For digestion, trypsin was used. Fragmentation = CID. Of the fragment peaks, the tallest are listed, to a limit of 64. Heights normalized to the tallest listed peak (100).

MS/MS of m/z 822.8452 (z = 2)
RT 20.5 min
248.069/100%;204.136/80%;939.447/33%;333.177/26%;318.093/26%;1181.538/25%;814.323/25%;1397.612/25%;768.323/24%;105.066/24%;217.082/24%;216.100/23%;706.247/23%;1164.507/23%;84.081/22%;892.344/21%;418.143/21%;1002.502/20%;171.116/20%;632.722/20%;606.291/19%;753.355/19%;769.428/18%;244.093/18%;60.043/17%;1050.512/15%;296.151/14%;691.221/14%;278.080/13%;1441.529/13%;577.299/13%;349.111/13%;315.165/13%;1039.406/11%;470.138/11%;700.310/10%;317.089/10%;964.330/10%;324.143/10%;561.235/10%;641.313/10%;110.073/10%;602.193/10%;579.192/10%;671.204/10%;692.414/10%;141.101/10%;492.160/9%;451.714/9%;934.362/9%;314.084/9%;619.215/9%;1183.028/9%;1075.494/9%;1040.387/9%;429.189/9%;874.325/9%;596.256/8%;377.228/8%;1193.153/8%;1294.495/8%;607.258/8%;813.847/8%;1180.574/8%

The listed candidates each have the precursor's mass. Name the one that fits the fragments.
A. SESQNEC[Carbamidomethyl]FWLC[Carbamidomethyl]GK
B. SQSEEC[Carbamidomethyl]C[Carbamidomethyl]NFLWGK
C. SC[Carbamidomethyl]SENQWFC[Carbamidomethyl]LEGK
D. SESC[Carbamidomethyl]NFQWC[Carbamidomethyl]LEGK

C - SC[Carbamidomethyl]SENQWFC[Carbamidomethyl]LEGK. A count of matched b and y ions gives 4 for A, 4 for B, 11 for C and 7 for D.

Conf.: high, 99%
Fragment ions:
| m/z | ion |
|---|---|
| 204.14 | y2 |
| 333.18 | y3 |
| 606.29 | y5 |
| 753.36 | y6 |
| 939.45 | y7 |
| 1181.54 | y9 |
| 1397.61 | y11 |
| 248.07 | b2 |
| 706.25 | b6 |
| 1039.41 | b8 |
| 1441.53 | b11 |
| 315.17 | y3-H2O |
| 1164.51 | y9-NH3 |
| 317.09 | b3-H2O |
| 874.33 | b7-H2O |
| 1294.50 | b10-H2O |
| 813.85 | p-H2O^2+ |
| 814.32 | p-NH3^2+ |
| 217.08 | int(SE) |
| 244.09 | int(EN) |
| 429.19 | int(NQW) |
| 84.08 | immonium K-NH3 |